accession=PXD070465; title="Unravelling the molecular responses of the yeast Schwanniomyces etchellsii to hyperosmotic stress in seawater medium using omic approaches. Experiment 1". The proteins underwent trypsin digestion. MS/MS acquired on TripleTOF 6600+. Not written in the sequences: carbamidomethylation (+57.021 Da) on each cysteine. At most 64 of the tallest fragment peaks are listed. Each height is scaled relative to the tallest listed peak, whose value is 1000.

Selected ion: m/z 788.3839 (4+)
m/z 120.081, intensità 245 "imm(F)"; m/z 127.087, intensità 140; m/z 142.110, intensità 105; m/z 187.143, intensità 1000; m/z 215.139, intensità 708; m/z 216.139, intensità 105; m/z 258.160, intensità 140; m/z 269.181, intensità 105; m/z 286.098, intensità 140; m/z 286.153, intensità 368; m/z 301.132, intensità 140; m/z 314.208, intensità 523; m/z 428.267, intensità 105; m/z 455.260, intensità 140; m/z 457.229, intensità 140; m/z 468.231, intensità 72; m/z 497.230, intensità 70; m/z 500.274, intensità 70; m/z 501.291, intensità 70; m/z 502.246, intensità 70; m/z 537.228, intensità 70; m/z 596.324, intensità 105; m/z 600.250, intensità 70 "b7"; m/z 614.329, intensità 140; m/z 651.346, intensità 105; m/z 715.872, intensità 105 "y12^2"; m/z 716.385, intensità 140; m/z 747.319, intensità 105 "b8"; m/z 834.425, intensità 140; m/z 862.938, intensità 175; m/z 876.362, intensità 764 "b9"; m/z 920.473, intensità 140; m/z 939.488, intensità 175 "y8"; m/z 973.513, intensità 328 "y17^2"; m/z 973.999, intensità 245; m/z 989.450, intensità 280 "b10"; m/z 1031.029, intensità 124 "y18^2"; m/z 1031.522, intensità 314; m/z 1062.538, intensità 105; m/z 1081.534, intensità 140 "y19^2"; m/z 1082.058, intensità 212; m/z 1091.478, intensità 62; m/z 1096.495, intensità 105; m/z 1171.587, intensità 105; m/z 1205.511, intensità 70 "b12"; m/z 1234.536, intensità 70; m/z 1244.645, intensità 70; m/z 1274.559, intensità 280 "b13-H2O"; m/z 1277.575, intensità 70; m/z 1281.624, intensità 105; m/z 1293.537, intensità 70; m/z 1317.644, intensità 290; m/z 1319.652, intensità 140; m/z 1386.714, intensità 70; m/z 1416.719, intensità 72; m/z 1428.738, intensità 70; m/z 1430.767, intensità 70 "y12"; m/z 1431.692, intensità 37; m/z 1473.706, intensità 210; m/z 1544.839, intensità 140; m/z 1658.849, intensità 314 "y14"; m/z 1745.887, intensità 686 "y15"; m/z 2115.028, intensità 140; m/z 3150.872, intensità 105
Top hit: GGGAHGYFELTDSLSDLTYARPFQTVGYK [90%]
Formula: C143H208N36O45
Theoretical neutral mass: 3149.5094 Da
Precursor error: -0.9 ppm
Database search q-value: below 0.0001
Residues the ladder does not order: G1-Y7, S13-L14, D16-L17, T18-R21, P22-K29